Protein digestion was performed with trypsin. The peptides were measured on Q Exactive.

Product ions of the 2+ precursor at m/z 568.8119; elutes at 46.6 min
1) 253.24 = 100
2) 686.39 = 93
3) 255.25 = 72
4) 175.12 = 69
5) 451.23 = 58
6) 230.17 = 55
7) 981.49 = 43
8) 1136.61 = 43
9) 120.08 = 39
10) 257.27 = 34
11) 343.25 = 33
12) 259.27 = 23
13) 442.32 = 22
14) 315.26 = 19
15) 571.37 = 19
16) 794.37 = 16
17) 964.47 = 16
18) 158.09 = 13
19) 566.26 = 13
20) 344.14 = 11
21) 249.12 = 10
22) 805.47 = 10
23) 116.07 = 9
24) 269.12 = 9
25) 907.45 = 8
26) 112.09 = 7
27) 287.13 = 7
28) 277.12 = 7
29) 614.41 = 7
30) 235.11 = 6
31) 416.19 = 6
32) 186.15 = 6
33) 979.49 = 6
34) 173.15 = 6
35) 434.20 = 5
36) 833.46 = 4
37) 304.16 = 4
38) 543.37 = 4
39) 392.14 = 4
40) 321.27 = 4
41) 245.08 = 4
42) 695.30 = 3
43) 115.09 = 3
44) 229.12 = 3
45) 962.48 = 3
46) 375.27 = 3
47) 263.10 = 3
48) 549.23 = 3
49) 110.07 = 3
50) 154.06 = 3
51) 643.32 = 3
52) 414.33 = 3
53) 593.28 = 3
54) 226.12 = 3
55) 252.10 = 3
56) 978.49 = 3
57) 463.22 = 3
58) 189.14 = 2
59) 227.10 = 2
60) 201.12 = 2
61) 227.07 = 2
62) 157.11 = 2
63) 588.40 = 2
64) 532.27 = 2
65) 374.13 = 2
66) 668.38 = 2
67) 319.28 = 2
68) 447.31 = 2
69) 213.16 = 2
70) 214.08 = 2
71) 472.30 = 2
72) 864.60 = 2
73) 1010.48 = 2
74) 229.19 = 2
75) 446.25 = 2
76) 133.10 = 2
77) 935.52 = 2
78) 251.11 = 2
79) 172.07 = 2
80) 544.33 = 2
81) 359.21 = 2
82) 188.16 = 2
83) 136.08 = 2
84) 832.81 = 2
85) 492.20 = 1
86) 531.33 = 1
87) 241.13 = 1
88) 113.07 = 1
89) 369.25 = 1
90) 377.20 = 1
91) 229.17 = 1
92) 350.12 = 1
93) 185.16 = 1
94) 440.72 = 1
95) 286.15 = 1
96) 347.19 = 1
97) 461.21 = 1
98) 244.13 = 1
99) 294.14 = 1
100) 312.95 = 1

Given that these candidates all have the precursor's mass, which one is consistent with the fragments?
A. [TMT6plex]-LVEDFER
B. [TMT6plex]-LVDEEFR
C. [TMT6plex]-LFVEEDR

Answer: A

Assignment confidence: 0.99
Matched peaks:
112.09,R-NH3 immonium
120.08,F immonium
157.11,y1-H2O+
158.09,y1-NH3+
175.12,y1+
201.12,VE-CO internal
227.07,ED-H2O internal
229.12,VE internal
230.17,cleaved tag
235.11,DF-CO internal
245.08,ED internal
249.12,FE-CO internal
263.10,DF internal
277.12,FE internal
286.15,y2-H2O+
287.13,y2-NH3+
304.16,y2+
315.26,a1+
343.25,b1+
344.14,VED internal
374.13,EDF-H2O internal
392.14,EDF internal
414.33,a2+
434.20,y3-NH3+
442.32,b2+
451.23,y3+
543.37,a3+
549.23,y4-NH3+
566.26,y4+
571.37,b3+
668.38,b4-H2O+
686.39,b4+
695.30,y5+
794.37,y6+
805.47,a5+
833.46,b5+
1136.61,prec+